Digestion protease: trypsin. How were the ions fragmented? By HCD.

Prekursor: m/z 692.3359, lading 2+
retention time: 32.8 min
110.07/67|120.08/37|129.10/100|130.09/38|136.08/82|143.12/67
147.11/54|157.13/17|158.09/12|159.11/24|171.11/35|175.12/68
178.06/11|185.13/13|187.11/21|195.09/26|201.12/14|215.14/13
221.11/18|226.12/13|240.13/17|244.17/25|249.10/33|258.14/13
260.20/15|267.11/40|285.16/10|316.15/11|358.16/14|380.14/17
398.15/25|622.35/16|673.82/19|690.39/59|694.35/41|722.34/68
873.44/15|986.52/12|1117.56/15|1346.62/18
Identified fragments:
129.10 → y1-H2O
136.08 → imm Y
110.07 → imm H
147.11 → y1
267.11 → b2
130.09 → y1-NH3
249.10 → b2-H2O
398.15 → b3
380.14 → b3-H2O
873.44 → y7
260.20 → y2
1117.56 → y9
986.52 → y8
Shortlist:
1) EHMIYTYDALK (0.99)
Modified residues: none; Monoisotopic mass: 1382.6540 Da; Bonds covered: 5 of 10; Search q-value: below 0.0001; Neutral mass: 1382.657 Da; Order taken from the database: E1-H2, Y5-A9